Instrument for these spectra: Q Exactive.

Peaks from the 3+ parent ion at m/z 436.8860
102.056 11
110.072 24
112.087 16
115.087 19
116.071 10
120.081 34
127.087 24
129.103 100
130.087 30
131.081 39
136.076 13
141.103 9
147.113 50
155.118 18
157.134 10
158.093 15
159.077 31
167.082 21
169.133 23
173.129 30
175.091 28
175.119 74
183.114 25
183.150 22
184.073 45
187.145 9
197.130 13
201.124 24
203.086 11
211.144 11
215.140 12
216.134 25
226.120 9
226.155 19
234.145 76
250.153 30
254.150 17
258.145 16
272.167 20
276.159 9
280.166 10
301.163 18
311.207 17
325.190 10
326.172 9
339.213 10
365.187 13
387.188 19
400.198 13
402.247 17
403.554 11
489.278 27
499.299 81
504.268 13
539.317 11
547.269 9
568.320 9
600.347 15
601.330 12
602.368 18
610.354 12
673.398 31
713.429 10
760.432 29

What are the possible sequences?
S[Phospho]LKLDAPVEEK (99%)

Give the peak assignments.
[(102.056, "immonium E"), (129.103, "y1-H2O"), (130.087, "y1-NH3"), (147.113, "y1"), (183.114, "b2-H3PO4"), (258.145, "y2-H2O"), (276.159, "y2"), (301.163, "y5(2+)"), (311.207, "b3-H3PO4"), (387.188, "y3-H2O"), (504.268, "y4"), (539.317, "b5-H3PO4"), (601.330, "y5"), (610.354, "b6-H3PO4")]

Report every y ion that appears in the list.
y1, y2, y4 and y5.

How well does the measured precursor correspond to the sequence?
By calculation the m/z is 436.8864, which means an error of -0.9 ppm.

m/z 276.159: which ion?
Peak at m/z 276.159, assigned y2: the last 2 residues (EK), charge 1+.